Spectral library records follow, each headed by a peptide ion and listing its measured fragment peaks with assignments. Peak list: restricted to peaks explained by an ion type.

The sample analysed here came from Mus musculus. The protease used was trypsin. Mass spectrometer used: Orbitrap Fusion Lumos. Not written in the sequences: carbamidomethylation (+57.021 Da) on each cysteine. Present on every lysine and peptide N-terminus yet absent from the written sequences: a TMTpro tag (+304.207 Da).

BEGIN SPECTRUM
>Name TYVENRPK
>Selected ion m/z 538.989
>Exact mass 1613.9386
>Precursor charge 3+
mass/charge | Rel. Int. (%) | annotation
---: | ---: | ---:
102.0554 | 10 | imm. E
136.0770 | 11 | imm. Y
305.2169 | 31 | tag ion
406.2651 | 35 | b1
409.7658 | 33 | y4²⁺
451.3238 | 32 | y1
534.2960 | 19 | b6²⁺
548.3751 | 100 | y2
551.3107 | 14 | b2-H2O
569.3289 | 55 | b2
640.3946 | 11 | a3
668.3923 | 41 | b3
797.4373 | 29 | b4
801.4934 | 10 | y4-NH3
911.4850 | 19 | b5
1209.7032 | 15 | y7
END SPECTRUM
ID confidence: near certain

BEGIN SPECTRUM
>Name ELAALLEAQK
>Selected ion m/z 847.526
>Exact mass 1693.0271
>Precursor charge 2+
mass/charge | Rel. Int. (%) | annotation
---: | ---: | ---:
305.2156 | 44 | tag ion
434.2576 | 65 | b1
451.3246 | 47 | y1
547.3447 | 50 | b2
579.3828 | 16 | y2
618.3852 | 74 | b3
650.4164 | 38 | y3
689.4151 | 100 | b4
779.4653 | 32 | y4
802.5025 | 85 | b5
892.5420 | 23 | y5
915.5868 | 29 | b6
1044.6392 | 29 | b7
1115.6499 | 15 | b8
END SPECTRUM
ID confidence: near certain

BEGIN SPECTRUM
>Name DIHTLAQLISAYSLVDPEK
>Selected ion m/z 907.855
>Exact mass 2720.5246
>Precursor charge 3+
mass/charge | Rel. Int. (%) | annotation
---: | ---: | ---:
110.0722 | 12 | imm. H
136.0760 | 7 | imm. Y
305.2175 | 6 | tag ion
335.6989 | 14 | b3²⁺
339.2155 | 3 | y3²⁺
377.2167 | 23 | b4-H2O²⁺
386.2215 | 41 | b4²⁺
420.2440 | 15 | b1
433.7585 | 14 | b5-H2O²⁺
442.7621 | 28 | b5²⁺
451.3225 | 26 | y1
469.2806 | 6 | b6-H2O²⁺
478.2813 | 47 | b6²⁺
542.3123 | 100 | b7²⁺
580.3666 | 7 | y2
589.8553 | 4 | b8-H2O²⁺
590.3385 | 6 | b8-NH3²⁺
598.8551 | 48 | b8²⁺
655.3938 | 10 | b9²⁺
670.3912 | 13 | b3
677.4180 | 86 | y3
689.9094 | 15 | b10-H2O²⁺
690.4138 | 18 | b10-H2O²⁺ isotope
725.4235 | 8 | b11-H2O²⁺
771.4276 | 8 | b4
792.4459 | 22 | y4
884.5200 | 7 | b5
891.5140 | 8 | y5
955.5576 | 10 | b6
1083.6168 | 5 | b7
END SPECTRUM
ID confidence: near certain

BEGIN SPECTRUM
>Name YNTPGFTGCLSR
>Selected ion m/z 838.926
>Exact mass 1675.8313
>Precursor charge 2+
mass/charge | Rel. Int. (%) | annotation
---: | ---: | ---:
112.0877 | 13 | imm. R-NH3
120.0815 | 18 | imm. F
158.0929 | 7 | y1-NH3
175.1197 | 56 | y1
245.1276 | 19 | y2-NH3
262.1519 | 8 | y2
302.1510 | 11 | int. PGF
305.2175 | 34 | tag ion
319.1083 | 12 | int. TGC
440.2864 | 21 | a1
468.2776 | 35 | b1
535.2757 | 8 | y4
582.3204 | 43 | b2
592.2922 | 17 | y5
620.2534 | 13 | int. PGFTGC
655.3779 | 16 | a3
683.3760 | 42 | b3
693.3408 | 12 | y6
897.4328 | 9 | y8
977.4548 | 34 | y9-NH3
984.5112 | 9 | b6
994.4821 | 100 | y9
1095.5321 | 18 | y10
1192.5409 | 9 | y11-NH3
1209.5720 | 24 | y11
1502.7343 | 10 | b11
END SPECTRUM
ID confidence: near certain